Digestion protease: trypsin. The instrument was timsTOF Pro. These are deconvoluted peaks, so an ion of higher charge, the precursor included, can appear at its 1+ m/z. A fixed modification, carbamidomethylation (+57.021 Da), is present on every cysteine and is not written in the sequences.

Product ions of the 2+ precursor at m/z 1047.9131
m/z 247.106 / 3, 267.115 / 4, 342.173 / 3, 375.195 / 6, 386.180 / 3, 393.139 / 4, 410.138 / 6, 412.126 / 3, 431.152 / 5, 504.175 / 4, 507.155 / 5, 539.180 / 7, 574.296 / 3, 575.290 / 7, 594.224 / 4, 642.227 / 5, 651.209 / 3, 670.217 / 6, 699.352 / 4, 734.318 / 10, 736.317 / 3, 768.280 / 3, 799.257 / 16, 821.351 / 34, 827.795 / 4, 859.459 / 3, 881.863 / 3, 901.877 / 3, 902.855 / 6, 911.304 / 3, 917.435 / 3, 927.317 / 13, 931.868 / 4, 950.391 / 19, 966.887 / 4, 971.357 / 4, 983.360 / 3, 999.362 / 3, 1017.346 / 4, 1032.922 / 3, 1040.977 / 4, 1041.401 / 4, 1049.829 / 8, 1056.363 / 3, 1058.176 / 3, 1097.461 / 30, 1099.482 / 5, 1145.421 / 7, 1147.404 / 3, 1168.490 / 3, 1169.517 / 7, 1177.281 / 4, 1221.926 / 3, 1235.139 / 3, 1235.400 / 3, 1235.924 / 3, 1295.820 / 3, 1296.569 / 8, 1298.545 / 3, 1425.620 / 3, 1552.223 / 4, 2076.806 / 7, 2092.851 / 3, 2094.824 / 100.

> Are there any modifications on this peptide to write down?
No.

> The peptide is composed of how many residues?
Length: 17 residues.

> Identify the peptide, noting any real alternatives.
YMEDMEQAFESCQAAER (confident, 98%)

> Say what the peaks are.
| m/z | ion |
|---|---|
| 267.115 | a2 |
| 375.195 | y3 |
| 504.175 | internal DMEQ |
| 507.155 | internal MEDM |
| 539.180 | b4 |
| 574.296 | y5 |
| 642.227 | a5 |
| 670.217 | b5 |
| 734.318 | y6 |
| 799.257 | b6 |
| 821.351 | y7 |
| 927.317 | b7 |
| 950.391 | y8 |
| 1097.461 | y9 |
| 1145.421 | b9 |
| 1168.490 | y10 |
| 1296.569 | y11 |
| 1425.620 | y12 |